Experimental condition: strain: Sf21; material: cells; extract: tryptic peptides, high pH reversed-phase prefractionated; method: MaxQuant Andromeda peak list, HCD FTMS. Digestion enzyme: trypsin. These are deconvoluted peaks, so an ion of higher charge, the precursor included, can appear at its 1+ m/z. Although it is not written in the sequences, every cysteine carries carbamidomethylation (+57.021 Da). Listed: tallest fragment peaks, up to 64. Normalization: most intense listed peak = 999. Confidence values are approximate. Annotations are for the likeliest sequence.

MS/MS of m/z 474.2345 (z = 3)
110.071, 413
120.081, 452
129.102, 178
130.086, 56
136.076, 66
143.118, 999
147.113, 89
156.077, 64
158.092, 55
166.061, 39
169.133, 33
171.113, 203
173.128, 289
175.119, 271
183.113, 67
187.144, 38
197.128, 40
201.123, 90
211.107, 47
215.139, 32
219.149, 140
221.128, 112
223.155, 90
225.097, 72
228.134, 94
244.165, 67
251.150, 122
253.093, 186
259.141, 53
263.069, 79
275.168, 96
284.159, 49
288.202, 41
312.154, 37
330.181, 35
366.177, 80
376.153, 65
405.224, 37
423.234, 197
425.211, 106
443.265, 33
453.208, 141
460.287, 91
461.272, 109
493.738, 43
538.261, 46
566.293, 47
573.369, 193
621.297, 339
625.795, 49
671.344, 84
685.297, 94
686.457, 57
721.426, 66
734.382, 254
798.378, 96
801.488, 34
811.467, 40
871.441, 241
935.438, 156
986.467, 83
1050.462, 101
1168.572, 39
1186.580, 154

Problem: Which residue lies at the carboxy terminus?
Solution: R, arginine.

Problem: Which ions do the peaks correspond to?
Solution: 175.119: y(1) +R, 423.234: y(3) +FT, 538.261: y(4) +D, 685.297: y(5) +M(ox), 798.378: y(6) +I, 935.438: y(7) +H, 1050.462: y(8) +D, 625.795: y(10)^2 +SL, 171.113: b(2) +AV, 158.092: y(1)-17, 259.141: y(2)-17, 405.224: y(3)-18, 621.297: y(5)-64, 734.382: y(6)-64, 871.441: y(7)-64, 986.467: y(8)-64, 1186.580: y(10)-64, 143.118: a(2), 173.128: internal SL-28, 183.113: internal SL-18, 201.123: internal SL, 223.155: internal HI-28, 225.097: internal DH-28, 251.150: internal HI, 253.093: internal DH, 263.069: internal M(ox)D, 366.177: internal LDH, 376.153: internal IM(ox)D, 453.208: internal SLDH, 110.071: imm. H, 120.081: imm. F

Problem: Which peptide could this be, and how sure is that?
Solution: AVSLDHIM(ox)DFTR
Assignment confidence: high, 99%